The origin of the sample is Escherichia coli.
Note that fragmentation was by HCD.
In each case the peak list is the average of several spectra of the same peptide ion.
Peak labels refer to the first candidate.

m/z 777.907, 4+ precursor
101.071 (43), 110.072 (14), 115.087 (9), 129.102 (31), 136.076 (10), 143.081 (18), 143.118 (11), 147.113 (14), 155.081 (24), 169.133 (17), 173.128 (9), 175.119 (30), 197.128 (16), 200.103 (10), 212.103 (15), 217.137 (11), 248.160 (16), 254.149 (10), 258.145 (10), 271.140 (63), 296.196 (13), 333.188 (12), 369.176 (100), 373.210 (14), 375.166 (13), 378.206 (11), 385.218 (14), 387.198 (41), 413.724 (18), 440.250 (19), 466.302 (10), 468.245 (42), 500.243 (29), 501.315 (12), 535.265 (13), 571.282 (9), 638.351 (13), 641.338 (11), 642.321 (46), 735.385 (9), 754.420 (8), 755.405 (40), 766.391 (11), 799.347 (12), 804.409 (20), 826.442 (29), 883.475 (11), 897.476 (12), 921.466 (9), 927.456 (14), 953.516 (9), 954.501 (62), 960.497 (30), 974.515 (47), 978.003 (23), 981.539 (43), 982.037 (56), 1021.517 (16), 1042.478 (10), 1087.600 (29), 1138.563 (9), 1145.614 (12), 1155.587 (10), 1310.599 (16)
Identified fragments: 147.11 (y1 +K), 248.16 (y2 +T), 535.27 (y5 +SAE), 735.39 (y7 +SI), 960.50 (y9 +PQ), 1145.61 (y11 +GK), 978.00 (y18++), 1021.52 (y19++ +S), 385.22 (b3 +RLD), 500.24 (b4 +N(deam)), 571.28 (b5 +A), 642.32 (b6 +A), 755.41 (b7 +L), 378.21 (b7++), 826.44 (b8 +A), 413.72 (b8++), 897.48 (b9 +A), 954.50 (b10 +G), 129.10 (y1-H2O), 200.10 (internal AAG), 258.15 (internal GIS), 375.17 (internal PNY), 101.07 (imm. Q), 110.07 (imm. H), 136.08 (imm. Y)
Ranking: {"RLDN(deam)AALAAGISPNYINAHGKPQSISAETK": "99%"}
Elemental formula: C134H218N40O45
Monoisotopic mass: 3107.6000 Da
Matched intensity: 39%
From protein: 4-alpha-glucanotransferase (malQ, P15977)
Location: 5-34
Organism: Escherichia coli
Stretches of unproven order: R1-D3, P13-H19, G20-K21, P22-Q23, S24-I25, S26-E28